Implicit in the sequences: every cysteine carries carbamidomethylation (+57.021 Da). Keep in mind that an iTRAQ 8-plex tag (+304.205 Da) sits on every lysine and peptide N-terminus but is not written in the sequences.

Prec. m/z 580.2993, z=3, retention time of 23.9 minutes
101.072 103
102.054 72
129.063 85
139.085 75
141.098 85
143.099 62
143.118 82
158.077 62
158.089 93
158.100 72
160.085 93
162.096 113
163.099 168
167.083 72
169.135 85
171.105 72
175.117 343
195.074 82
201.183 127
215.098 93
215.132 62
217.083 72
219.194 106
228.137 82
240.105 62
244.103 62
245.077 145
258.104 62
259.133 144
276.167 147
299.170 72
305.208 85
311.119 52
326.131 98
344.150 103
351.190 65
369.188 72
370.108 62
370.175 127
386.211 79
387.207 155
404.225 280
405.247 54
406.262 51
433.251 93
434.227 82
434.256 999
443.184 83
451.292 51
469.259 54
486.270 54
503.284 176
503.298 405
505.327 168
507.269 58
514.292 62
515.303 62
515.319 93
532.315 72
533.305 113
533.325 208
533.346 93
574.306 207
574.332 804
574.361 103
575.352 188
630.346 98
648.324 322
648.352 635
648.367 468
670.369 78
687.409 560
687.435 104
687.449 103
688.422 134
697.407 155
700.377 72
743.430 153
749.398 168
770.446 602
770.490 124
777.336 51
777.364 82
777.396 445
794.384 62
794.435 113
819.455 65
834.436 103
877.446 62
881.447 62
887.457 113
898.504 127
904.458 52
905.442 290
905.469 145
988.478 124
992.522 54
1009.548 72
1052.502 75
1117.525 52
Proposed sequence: EVDEQM(+15.99)LAVQTR (confidence 0.99)
Modified residues: oxidation on M6 | Chemical formula: C65[13C]7H123N20[15N]O26S | Calculated monoisotopic mass: 1737.8874 Da | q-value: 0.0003 | Protein: Tubulin beta chain (TUBB1, B5LX42) | Position in protein: 325-336 | Organism: Felis catus | Observed mass: 1737.876 Da
Ion assignments:
ion	m/z
Imm-Q	101.072
Imm-E	102.054
y1	175.117
internal DE-CO	217.083
internal DE	245.077
y2	276.167
internal AVQ	299.170
y3-H2O	386.211
y3	404.225
a1	406.262
b1	434.256
y4-NH3	486.270
y4	503.298
a2	505.327
b2-H2O	515.319
b2	533.325
precursor-H2O+++	574.306
y5	574.332
b3-H2O	630.346
b3	648.352
y6	687.409
a4	749.398
b4	777.396
b5	905.442
b6	1052.502

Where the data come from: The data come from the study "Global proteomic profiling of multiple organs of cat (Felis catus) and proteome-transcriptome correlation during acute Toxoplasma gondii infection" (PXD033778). Sample origin: Felis catus. enzyme=trypsin. MS used: TripleTOF 5600.